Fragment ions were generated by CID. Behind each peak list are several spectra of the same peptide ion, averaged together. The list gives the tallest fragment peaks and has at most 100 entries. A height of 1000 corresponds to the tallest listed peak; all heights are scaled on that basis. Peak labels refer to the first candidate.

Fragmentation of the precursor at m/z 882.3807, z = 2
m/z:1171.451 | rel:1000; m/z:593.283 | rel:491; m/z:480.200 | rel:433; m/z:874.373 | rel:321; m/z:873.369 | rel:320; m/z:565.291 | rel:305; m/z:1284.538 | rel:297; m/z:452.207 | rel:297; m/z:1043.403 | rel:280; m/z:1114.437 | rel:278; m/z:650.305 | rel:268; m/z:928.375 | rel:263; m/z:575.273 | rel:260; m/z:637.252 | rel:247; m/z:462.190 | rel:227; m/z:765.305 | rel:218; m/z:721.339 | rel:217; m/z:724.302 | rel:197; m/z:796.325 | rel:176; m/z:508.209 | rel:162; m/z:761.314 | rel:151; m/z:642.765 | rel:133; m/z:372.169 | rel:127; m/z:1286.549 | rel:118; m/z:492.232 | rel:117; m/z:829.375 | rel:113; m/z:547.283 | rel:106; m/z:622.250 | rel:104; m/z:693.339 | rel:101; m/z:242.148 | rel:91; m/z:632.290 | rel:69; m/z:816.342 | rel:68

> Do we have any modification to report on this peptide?
None to report.

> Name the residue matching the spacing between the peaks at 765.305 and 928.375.
With a residue mass of 163.063, tyrosine (Y) matches the gap of 163.070.

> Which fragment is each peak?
[(508.209, "y4"), (637.252, "y5 +E"), (765.305, "y6 +Q"), (928.375, "y7 +Y"), (1043.403, "y8 +D"), (1114.437, "y9 +A"), (1171.451, "y10 +G"), (1284.538, "y11 +L"), (642.765, "y11(2+)"), (724.302, "y12(2+) +Y"), (796.325, "y14(2+) +SG"), (480.200, "b5"), (593.283, "b6 +L"), (650.305, "b7 +G"), (721.339, "b8 +A"), (462.190, "b5-H2O"), (575.273, "b6-H2O"), (632.290, "b7-H2O"), (452.207, "a5"), (565.291, "a6"), (693.339, "a8"), (873.369, "precursor-H2O(2+)"), (242.148, "internal LGA")]

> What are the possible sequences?
ATSGYLGADYQESMDR
Match probability: 99%
Alternatives: none

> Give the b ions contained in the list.
b5, b6, b7 and b8.

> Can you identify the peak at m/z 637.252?
Identity of m/z 637.252: y5 - the last 5 residues (ESMDR), charge 1+.

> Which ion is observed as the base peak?
You are looking at y10 at m/z 1171.451, which corresponds to the last 10 residues (GADYQESMDR), charge 1+.